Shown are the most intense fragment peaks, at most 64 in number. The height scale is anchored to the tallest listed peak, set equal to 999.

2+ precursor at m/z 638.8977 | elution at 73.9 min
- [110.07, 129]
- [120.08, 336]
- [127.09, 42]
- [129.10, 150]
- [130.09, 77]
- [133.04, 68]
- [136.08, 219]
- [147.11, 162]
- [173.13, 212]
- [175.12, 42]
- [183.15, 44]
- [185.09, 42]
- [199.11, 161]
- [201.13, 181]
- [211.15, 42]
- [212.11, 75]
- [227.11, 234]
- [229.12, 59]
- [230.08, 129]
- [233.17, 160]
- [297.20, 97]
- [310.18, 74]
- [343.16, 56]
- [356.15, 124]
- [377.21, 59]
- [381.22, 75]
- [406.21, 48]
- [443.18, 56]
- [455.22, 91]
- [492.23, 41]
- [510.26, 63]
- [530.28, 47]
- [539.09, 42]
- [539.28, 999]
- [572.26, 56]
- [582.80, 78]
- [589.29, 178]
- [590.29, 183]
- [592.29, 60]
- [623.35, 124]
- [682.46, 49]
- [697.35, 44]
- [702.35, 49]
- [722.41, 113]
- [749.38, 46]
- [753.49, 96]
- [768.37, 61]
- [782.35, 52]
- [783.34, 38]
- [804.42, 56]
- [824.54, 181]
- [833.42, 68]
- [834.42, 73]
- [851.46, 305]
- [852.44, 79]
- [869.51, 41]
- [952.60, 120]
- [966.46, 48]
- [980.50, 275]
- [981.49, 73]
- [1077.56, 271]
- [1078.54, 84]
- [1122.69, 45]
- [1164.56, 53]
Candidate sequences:
#1 GPGLQAAVVLPVR (highly likely, 90%)
Precursor error: +11.4 ppm
Bonds covered: 7 of 12
Protein match: Protein O-glucosyltransferase 3 (POGLUT3, Q7Z4H8)
Organism: Homo sapiens
Neutral mass: 1275.781 Da
Peptide ends: one end was not made by the enzyme
Labelled peaks:
mz,ion
175.12,y1
682.46,y6
753.49,y7
824.54,y8
952.60,y9
1122.69,y11
212.11,b3
127.09,a2

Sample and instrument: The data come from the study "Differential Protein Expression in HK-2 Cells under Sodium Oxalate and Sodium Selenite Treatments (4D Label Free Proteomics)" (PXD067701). The sample was taken from Homo sapiens. Sample conditions: strain: HK-2; material: cells; treatment: sodium oxalate. Digestion: trypsin. For these measurements the instrument was Q Exactive and fragmentation was done by HCD.